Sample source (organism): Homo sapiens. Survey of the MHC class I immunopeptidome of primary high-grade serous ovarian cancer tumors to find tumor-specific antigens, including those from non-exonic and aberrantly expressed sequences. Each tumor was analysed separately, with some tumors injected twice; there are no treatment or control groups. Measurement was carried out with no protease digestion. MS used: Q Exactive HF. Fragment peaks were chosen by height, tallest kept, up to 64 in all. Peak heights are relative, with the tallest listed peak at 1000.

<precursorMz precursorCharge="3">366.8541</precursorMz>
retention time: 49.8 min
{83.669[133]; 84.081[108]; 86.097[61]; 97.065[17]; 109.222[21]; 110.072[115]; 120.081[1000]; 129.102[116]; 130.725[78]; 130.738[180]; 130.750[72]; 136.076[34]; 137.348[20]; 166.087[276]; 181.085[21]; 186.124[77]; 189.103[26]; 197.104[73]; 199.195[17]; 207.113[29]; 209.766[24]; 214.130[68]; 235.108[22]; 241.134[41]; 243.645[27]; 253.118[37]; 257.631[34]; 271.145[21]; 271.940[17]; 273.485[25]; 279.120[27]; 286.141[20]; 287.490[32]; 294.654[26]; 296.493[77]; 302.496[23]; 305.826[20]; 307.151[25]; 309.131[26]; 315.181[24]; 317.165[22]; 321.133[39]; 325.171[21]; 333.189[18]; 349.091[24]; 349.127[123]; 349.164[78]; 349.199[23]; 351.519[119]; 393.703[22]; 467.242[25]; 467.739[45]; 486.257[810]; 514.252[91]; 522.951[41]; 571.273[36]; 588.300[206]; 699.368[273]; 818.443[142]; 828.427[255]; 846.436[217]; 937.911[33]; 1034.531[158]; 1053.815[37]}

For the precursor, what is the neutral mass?
1097.540 Da, which is the difference m/z − 1.00728 multiplied by 3.

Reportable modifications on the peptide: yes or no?
Nope.

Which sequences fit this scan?
GRYHGKFSF - 99%

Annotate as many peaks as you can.
84.081: imm K-NH3, 110.072: imm H, 120.081: imm F, 136.076: imm Y, 166.087: y1, 186.124: int(GK), 189.103: b3²⁺, 197.104: b2-NH3, 214.130: b2, 235.108: y2-H2O, 253.118: y2, 257.631: b4²⁺, 286.141: b5²⁺, 349.199: a3, 467.242: b8²⁺, 486.257: a4, 514.252: b4, 571.273: b5, 699.368: b6, 818.443: a7, 828.427: b7-H2O, 846.436: b7